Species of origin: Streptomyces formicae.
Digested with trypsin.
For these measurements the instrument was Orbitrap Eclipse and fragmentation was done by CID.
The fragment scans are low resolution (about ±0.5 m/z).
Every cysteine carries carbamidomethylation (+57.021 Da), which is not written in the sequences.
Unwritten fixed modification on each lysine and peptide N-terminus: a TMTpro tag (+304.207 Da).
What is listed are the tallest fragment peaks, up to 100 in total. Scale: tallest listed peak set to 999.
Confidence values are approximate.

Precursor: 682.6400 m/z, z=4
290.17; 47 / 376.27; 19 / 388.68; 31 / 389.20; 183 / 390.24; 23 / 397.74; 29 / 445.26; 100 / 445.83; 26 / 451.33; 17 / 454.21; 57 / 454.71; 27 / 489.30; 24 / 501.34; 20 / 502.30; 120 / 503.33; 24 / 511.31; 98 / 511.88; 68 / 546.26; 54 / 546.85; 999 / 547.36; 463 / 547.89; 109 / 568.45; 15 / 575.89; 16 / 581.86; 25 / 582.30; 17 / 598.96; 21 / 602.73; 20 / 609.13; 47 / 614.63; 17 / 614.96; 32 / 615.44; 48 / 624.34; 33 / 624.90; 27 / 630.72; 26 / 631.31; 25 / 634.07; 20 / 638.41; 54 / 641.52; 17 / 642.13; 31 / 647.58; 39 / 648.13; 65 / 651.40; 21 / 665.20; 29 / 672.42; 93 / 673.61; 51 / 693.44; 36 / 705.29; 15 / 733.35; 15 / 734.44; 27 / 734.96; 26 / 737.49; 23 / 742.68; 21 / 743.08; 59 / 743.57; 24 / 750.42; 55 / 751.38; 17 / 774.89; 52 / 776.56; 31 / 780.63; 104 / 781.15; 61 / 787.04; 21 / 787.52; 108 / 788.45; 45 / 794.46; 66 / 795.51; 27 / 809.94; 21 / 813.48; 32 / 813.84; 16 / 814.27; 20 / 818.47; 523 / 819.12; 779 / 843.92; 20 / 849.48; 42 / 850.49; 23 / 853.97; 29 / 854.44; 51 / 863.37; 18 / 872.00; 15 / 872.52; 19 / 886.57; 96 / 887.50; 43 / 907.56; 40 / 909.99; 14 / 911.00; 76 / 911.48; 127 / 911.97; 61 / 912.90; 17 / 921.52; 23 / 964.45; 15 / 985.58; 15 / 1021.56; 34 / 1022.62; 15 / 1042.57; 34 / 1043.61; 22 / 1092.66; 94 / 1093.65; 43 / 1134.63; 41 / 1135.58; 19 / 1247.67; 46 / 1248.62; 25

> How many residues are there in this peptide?
Residues: 24.

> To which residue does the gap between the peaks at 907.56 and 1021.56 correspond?
Spacing 114.00 -> asparagine (N), residue mass 114.04.

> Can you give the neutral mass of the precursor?
2726.531 Da, i.e. (m/z − 1.00728) × 4.

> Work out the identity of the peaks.
290.17: y2
376.27: b1
389.20: y3
390.24: y3 M+1
489.30: b2
502.30: y4
503.33: y4 M+1
511.31: b7²⁺
546.85: b8²⁺
615.44: y5
672.42: y6
673.61: y6 M+1
693.44: b4
734.44: y14²⁺
787.52: y7
788.45: y7 M+1
794.46: b5
795.51: b5 M+1
818.47: y16²⁺
853.97: y17²⁺
886.57: y8
887.50: y8 M+1
907.56: b6
911.48: y18²⁺
921.52: b16²⁺
1021.56: b7
1022.62: b7 M+1
1042.57: y10
1043.61: y10 M+1
1092.66: b8
1093.65: b8 M+1

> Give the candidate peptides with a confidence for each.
{"AIGFTLNAPAPSQLGVVDGILVDR": 0.99}

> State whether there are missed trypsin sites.
Zero missed sites.

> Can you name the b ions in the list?
b1, b2, b4, b5, b6, b7, b8 and b16.

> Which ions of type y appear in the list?
y2, y3, y4, y5, y6, y7, y8, y10, y14, y16, y17 and y18.

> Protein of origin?
UDP-N-acetylmuramoylalanine--D-glutamate ligase (murD, A0A291Q6L4), residues 249 to 272.